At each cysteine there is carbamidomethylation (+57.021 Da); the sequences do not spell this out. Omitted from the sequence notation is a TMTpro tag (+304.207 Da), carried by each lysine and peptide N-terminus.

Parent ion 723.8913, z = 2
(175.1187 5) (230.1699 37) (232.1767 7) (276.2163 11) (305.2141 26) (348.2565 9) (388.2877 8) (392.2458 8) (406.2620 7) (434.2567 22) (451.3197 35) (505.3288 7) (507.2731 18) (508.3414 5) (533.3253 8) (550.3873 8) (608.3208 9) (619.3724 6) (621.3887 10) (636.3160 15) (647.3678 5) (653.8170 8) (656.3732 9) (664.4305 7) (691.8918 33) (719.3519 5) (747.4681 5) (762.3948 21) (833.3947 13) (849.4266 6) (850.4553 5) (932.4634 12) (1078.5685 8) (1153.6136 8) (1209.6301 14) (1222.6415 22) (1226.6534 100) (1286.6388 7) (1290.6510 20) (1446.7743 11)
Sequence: EVNDSM(ox)K (strong, 90%)
Precursor mass error: -0.1 ppm
Backbone bonds with an ion: 6 of 6
Organism: Mus musculus
Peaks accounted for: 451.3197: y1, 434.2567: b1, 533.3253: b2, 647.3678: b3, 762.3948: b4, 849.4266: b5, 621.3887: y3-CH4SO, 850.4553: y5-CH4SO, 932.4634: b6-CH4SO, 406.2620: a1, 505.3288: a2, 619.3724: a3, 691.8918: precursor-CH4SO++, 1446.7743: precursor, 305.2141: intact tag

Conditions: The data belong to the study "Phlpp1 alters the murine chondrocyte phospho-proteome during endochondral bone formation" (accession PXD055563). The sample was prepared from Mus musculus. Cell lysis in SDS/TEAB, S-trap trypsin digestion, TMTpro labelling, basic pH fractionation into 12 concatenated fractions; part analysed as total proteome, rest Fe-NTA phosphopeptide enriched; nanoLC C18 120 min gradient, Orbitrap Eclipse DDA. Sample details: material: chondrocytes; extract: total protein (unenriched); fraction: 07. The proteins were cleaved with trypsin.